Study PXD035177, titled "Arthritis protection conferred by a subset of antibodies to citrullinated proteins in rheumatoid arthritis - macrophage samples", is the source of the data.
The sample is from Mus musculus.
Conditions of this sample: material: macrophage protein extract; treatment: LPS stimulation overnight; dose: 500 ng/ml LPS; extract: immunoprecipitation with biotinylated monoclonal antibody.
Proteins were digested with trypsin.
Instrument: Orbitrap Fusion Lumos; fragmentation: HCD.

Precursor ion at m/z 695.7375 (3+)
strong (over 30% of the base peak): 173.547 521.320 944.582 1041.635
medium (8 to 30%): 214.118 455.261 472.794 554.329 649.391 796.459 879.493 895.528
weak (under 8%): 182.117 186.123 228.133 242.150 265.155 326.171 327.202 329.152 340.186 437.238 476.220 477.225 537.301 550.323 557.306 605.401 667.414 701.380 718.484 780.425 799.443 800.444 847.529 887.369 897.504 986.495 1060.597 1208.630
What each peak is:
605.401: y5
718.484: y6
847.529: y7
944.582: y8
472.794: y8++
1041.635: y9
521.320: y9++
214.118: b2
327.202: b3
455.261: b4
554.329: b5
667.414: b6
796.459: b7
897.504: b8
701.380: y12-NH3++
537.301: b5-NH3
879.493: b8-H2O
186.123: a2
228.133: internal NI
242.150: internal IQ
340.186: internal PEI
437.238: internal PPEI
550.323: internal PPEIL
649.391: internal PPEILV
Suggested sequence: VNIQVLETFPPEILVFVK, probability 99%
Molecular formula: C101H161N21O26 | Bonds covered: 12 of 17 | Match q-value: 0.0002 | Organism: Mus musculus | Neutral mass: 2084.191 Da | Residues the ladder does not order: V1-N2, L14-K18